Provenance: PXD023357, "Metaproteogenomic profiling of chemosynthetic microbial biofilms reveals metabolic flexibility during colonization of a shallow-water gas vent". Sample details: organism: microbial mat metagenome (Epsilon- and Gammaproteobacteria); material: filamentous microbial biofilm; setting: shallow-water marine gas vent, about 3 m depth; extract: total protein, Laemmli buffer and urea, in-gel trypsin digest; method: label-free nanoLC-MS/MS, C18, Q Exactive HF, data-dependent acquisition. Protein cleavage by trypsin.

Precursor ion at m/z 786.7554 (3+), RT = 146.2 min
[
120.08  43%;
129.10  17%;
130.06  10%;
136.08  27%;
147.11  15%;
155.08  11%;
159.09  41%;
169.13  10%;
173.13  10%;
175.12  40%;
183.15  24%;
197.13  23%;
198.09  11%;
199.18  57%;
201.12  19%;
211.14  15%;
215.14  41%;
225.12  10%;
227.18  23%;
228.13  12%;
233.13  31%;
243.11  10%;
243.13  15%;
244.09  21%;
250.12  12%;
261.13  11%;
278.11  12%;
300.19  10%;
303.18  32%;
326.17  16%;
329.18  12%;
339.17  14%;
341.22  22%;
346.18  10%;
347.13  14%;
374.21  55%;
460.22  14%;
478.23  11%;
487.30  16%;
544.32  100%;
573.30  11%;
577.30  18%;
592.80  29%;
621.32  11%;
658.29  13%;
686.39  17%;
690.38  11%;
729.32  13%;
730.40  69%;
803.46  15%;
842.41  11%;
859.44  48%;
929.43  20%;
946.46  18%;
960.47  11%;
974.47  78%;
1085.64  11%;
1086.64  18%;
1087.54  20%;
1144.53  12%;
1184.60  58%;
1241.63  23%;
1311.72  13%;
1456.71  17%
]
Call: LINYSLVVGGTGPLDEWGIAGAR, probability 99%
Elemental formula: C107H168N28O32; Calculated monoisotopic mass: 2357.2379 Da; Precursor error: +2.7 ppm; Explained intensity: 65%; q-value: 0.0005; Observed mass: 2357.244 Da; Residues the ladder does not order: Y4-V7, G9-T11, P13-L14, G21-A22
Annotated peaks: 175.12 is y1, 303.18 is y3, 374.21 is y4, 487.30 is y5, 544.32 is y6, 730.40 is y7, 859.44 is y8, 974.47 is y9, 1184.60 is y11, 592.80 is y11^2, 1241.63 is y12, 621.32 is y12^2, 1456.71 is y15, 227.18 is b2, 341.22 is b3, 803.46 is b7, 842.41 is y8-NH3, 573.30 is b5-H2O, 686.39 is b6-H2O, 199.18 is a2, 155.08 is internal GP, 173.13 is internal SL-CO, 183.15 is internal PL-CO, 201.12 is internal SL, 211.14 is internal PL, 228.13 is internal IN, 250.12 is internal NY-CO, 278.11 is internal NY, 300.19 is internal SLV, 326.17 is internal PLD, 478.23 is internal INYS, 136.08 is Y immonium, 159.09 is W immonium